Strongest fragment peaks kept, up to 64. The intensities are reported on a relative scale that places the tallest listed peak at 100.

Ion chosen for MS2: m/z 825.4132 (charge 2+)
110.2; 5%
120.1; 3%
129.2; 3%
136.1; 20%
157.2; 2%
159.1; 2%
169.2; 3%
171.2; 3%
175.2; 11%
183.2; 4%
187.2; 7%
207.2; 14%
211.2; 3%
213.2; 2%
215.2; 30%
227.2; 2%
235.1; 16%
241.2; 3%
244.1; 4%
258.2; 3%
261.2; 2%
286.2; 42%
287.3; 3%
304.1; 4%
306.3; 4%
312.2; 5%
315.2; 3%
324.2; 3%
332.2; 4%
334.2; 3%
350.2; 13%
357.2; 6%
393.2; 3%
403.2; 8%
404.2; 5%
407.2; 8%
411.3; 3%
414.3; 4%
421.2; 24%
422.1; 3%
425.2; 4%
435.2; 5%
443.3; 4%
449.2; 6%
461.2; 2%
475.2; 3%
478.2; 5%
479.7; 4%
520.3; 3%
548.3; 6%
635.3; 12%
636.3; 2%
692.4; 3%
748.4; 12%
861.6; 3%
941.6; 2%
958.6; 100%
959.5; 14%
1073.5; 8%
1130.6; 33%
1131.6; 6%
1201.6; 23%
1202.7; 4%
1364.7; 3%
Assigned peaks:
y(1) +R: 175.2
y(2) +E: 304.1
y(3) +M: 435.2
y(4) +L: 548.3
y(5) +S: 635.3
y(6) +L: 748.4
y(7) +I: 861.6
y(8) +P: 958.6
y(8) 2+: 479.7
y(9) +D: 1073.5
y(10) +G: 1130.6
y(11) +A: 1201.6
y(12) +Y: 1364.7
b(2) +VD: 215.2
b(3) +A: 286.2
b(4) +Y: 449.2
b(5) +A: 520.3
b(7) +GD: 692.4
y(1)-H2O: 157.2
y(8)-NH3: 941.6
a(2): 187.2
a(3): 258.2
a(4): 421.2
imm(Y): 136.1
y(5) iso1: 636.3
y(8) iso1: 959.5
y(10) iso1: 1131.6
y(11) iso1: 1202.7
Possible peptides:
- VDAYAGDPILSLMER 99%
Chemical formula: C72H116N18O24S; Calculated monoisotopic mass: 1648.8131 Da; Mass error: -0.7 ppm; Measured neutral mass: 1648.812 Da

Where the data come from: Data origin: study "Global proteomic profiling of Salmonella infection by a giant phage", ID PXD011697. Conditions of this sample: organism: Salmonella enterica serovar Typhimurium; material: cells; medium: M9CA medium with glucose. Peptides were produced with trypsin as the protease. Mass spectrometer used: Orbitrap Fusion Lumos. Expect fragment mass errors of up to 0.5 m/z.